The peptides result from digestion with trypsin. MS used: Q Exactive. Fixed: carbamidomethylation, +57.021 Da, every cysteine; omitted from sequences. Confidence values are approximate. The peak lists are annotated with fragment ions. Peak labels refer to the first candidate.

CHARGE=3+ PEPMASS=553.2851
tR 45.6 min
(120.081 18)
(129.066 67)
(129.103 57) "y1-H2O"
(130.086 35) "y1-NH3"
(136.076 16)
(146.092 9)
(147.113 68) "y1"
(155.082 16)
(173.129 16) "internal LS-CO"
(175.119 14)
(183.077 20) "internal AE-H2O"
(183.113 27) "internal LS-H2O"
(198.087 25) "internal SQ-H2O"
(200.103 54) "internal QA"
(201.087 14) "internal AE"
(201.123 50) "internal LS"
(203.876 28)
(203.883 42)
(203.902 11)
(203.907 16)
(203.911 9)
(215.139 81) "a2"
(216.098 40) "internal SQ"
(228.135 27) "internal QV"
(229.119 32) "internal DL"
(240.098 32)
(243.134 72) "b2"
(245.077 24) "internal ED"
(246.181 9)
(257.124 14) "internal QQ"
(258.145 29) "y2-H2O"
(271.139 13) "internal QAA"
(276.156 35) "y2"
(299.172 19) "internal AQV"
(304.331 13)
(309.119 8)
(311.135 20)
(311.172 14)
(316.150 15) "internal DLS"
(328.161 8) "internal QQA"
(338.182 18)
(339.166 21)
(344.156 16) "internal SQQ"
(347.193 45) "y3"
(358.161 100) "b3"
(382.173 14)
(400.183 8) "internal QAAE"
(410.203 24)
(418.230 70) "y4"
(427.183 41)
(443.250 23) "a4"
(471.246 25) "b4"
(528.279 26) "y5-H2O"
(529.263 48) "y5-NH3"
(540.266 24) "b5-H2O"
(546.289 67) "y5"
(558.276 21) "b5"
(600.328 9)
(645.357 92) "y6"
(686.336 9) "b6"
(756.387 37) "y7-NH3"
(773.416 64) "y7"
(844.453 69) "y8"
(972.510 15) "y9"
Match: IEDLSQQAQVQAAEK (confident, 99%)
Formula: C69H116N20O27 | Calculated monoisotopic mass: 1656.8319 Da | Residues the ladder does not order: I1-E2